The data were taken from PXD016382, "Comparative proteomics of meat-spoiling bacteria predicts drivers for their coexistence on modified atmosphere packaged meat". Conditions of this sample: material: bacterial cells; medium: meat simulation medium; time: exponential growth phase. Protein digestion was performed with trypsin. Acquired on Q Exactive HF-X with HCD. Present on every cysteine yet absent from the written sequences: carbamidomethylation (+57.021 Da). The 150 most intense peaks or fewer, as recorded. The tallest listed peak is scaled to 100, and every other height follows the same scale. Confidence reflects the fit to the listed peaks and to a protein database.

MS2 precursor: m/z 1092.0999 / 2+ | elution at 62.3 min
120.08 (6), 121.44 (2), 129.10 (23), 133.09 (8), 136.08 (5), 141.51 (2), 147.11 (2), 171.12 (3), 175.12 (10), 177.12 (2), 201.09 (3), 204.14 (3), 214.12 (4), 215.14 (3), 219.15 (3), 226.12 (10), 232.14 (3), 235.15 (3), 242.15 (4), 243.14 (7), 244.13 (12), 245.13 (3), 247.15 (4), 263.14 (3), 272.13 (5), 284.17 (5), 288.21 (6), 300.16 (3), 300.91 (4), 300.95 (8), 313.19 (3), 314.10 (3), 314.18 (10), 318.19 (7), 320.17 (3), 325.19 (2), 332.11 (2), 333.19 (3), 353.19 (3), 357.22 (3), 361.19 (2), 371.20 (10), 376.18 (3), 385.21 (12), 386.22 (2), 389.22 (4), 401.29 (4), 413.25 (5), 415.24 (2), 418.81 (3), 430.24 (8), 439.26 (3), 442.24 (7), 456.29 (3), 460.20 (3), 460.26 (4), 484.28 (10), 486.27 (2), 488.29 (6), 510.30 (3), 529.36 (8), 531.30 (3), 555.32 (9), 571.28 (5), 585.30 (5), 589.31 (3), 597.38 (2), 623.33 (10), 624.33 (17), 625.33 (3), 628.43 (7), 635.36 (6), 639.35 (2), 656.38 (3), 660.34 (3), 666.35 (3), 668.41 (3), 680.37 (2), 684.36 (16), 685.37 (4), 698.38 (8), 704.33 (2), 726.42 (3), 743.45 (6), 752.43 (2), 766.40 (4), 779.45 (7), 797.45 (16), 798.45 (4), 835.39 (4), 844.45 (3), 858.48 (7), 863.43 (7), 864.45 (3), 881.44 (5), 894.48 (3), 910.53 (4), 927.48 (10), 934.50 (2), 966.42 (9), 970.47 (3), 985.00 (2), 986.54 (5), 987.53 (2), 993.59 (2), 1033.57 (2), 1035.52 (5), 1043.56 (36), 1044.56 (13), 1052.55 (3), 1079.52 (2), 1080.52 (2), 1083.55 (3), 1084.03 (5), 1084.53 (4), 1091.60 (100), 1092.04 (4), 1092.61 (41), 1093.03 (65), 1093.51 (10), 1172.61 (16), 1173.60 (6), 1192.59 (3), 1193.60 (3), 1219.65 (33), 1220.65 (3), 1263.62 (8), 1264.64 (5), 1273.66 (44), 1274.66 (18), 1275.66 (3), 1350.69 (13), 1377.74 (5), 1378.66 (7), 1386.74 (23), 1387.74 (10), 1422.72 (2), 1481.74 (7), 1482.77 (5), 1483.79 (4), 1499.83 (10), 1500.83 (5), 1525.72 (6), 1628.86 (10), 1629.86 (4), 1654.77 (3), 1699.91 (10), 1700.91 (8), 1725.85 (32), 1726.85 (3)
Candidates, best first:
  IEAAVAELITEGQDDVQIIR 99%
Modified residues: none; Formula: C94H159N25O34; Mass error: +17.0 ppm; Intensity explained: 36%; Cleavages seen: 18 of 19; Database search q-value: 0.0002; Stretches of unproven order: I1-E2
Assignments: 175.12 is y1 | 215.14 is a2 | 242.15 is int. AAV | 243.14 is b2 | 272.13 is int. EAA | 288.21 is y2 | 300.16 is int. VAE | 313.19 is int. AAVA | 314.18 is b3 | 357.22 is a4 | 371.20 is int. EAAV | 385.21 is b4 | 386.22 is b4 isotope | 401.29 is y3 | 413.25 is int. VAEL | 484.28 is b5 | 529.36 is y4 | 555.32 is b6 | 628.43 is y5 | 666.35 is b7-H2O | 684.36 is b7 | 685.37 is b7 isotope | 726.42 is y6-NH3 | 743.45 is y6 | 797.45 is b8 | 798.45 is b8 isotope | 858.48 is y7 | 910.53 is b9 | 986.54 is y8 | 987.53 is y8 isotope | 993.59 is b10-H2O | 1043.56 is y9 | 1044.56 is y9 isotope | 1172.61 is y10 | 1173.60 is y10 isotope | 1273.66 is y11 | 1274.66 is y11 isotope | 1275.66 is y11 2nd isotope | 1386.74 is y12 | 1387.74 is y12 isotope | 1422.72 is b14-H2O | 1499.83 is y13 | 1500.83 is y13 isotope | 1628.86 is y14 | 1629.86 is y14 isotope | 1699.91 is y15 | 1700.91 is y15 isotope